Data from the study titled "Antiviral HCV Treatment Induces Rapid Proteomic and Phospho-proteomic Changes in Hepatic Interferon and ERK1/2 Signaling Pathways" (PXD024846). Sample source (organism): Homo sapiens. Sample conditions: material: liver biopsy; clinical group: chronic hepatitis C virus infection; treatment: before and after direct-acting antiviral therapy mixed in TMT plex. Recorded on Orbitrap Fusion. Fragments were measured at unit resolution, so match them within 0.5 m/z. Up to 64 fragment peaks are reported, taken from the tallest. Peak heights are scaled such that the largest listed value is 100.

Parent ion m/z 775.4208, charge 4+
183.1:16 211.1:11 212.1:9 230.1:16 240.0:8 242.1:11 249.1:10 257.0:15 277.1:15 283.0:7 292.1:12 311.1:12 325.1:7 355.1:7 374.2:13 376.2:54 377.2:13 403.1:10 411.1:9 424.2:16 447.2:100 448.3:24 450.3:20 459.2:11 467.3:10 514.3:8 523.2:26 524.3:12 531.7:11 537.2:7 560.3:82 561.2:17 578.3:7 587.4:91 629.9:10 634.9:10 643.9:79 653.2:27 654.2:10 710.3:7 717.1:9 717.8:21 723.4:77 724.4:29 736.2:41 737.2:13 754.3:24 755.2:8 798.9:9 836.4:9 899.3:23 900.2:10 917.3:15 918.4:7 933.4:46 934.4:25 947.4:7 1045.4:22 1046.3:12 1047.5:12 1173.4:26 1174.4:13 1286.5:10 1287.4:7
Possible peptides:
1. (tmt)-T(ph)LETYQQLFYLLQTNPLYLAK(tmt) [98%]
Modified residues: a TMT 6/10/11-plex tag on the N-terminus, phosphorylation on T1 and a TMT 6/10/11-plex tag on K21 | Molecular formula: C138[13C]8H227N28[15N]2O41P | Calculated monoisotopic mass: 3097.6547 Da | Precursor mass error: -0.2 ppm | Matched intensity: 72% | Bond coverage: 14 of 20 | Organism: Homo sapiens | Neutral mass: 3097.654 Da | Order not fixed by the main ion series: L2-E3, F9-Y10, L11-N15
Peaks accounted for: 376.2 = y1 | 377.2 = y1 M+1 | 411.1 = b1 | 447.2 = y2 | 448.3 = y2 M+1 | 467.3 = y6++ | 560.3 = y3 | 561.2 = y3 M+1 | 587.4 = b7++ | 643.9 = b8++ | 653.2 = b3 | 654.2 = b3 M+1 | 723.4 = y4 | 724.4 = y4 M+1 | 736.2 = b4-H2O | 737.2 = b4-H2O M+1 | 754.3 = b4 | 755.2 = b4 M+1 | 798.9 = b10++ | 836.4 = y5 | 899.3 = b5-H2O | 900.2 = b5-H2O M+1 | 917.3 = b5 | 918.4 = b5 M+1 | 933.4 = y6 | 934.4 = y6 M+1 | 947.4 = b6-H3PO4 | 1045.4 = b6 | 1046.3 = b6 M+1 | 1173.4 = b7 | 1174.4 = b7 M+1 | 1286.5 = b8 | 1287.4 = b8 M+1